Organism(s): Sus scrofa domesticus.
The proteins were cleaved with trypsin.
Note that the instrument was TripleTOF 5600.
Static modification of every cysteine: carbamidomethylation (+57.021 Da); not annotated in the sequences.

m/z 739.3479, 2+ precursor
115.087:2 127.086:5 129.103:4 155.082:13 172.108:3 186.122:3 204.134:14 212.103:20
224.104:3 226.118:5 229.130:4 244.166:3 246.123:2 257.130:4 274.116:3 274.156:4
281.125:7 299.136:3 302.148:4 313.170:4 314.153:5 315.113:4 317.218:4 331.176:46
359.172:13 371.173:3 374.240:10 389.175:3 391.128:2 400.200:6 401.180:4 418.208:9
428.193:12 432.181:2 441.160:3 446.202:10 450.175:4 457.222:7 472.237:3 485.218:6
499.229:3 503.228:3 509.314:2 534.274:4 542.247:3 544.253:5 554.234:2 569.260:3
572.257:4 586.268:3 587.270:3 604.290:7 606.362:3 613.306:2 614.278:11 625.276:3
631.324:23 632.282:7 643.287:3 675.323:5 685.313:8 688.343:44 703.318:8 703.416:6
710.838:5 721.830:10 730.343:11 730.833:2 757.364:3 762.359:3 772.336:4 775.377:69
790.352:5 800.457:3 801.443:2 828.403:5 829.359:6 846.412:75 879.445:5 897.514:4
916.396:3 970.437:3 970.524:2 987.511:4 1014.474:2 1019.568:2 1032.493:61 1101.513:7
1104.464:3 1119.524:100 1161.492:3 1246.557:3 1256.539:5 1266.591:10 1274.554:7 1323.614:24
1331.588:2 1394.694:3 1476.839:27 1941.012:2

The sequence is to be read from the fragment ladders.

The precursor appears at m/z 739.3479 with charge 2+; its neutral mass is 1476.681 Da.

y-ion ladder, read starting at the C-terminus, from H2O plus a proton (19.018):
y2 204.134: +185.116 = tentatively G + K, order unknown
y3 317.218: +113.084 = L/I
y4 374.240: +57.022 = G
y5 534.274: +160.034 = C(+57.02)
y6 631.324: +97.050 = P
y7 688.343: +57.019 = G
y8 775.377: +87.034 = S
y9 846.412: +71.035 = A
y10 1032.493: +186.081 = W
y11 1119.524: +87.031 = S
y12 1266.591: +147.067 = F
y13 1323.614: +57.023 = G
From the last y ion to the intact peptide (MH+): 154.07 = tentatively G + P, order unknown

For the b series, read from the N-terminus and start from a proton (1.007):
b2 155.082: +154.075 = tentatively G + P, order unknown
b3 212.103: +57.021 = G
b4 359.172: +147.069 = F
b5 446.202: +87.030 = S
b6 632.282: +186.080 = W
b7 703.318: +71.036 = A
b8 790.352: +87.034 = S
b? 1104.464: +314.112 = an open gap
b? 1274.554: +170.090 = tentatively A + V, or G + L/I, order unknown
b? 1331.588: +57.034 = G
Subtract the last b ion from the whole peptide (MH+, less water): 128.09 = K

Combined: (154.075 Da)GFSWASGPCGLGK. These steps give only the mass of each gap. L stands for leucine or isoleucine, which have the same mass.

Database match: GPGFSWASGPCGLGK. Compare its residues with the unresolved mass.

154.075 = GP (calculated 154.074)
Calculated mass 1476.682 Da; observed 1476.681 Da.

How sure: confident
Peak assignments: y2 = 204.134; y3 = 317.218; y4 = 374.240; y5 = 534.274; y6 = 631.324; y7 = 688.343; y8 = 775.377; y9 = 846.412; y10 = 1032.493; y11 = 1119.524; y12 = 1266.591; y13 = 1323.614; y14++ = 710.838; b2 = 155.082; b3 = 212.103; b4 = 359.172; b5 = 446.202; b6 = 632.282; b7 = 703.318; b8 = 790.352; b11 = 1104.464; b13 = 1274.554; b14 = 1331.588; y1-H2O = 129.103; y2-H2O = 186.122; y8-H2O = 757.364; y9-H2O = 828.403; y10-H2O = 1014.474; y11-H2O = 1101.513; b5-H2O = 428.193; b6-H2O = 614.278; b7-H2O = 685.313; b8-H2O = 772.336; b9-H2O = 829.359; a2 = 127.086; a4 = 331.176; a5 = 418.208; a6 = 604.290; a7 = 675.323; a8 = 762.359; prec-H2O++ = 730.343; prec-NH3++ = 730.833; internal SW-CO = 246.123; internal SW = 274.116; internal PGF = 302.148; internal GPC = 315.113; internal PCGLG = 485.218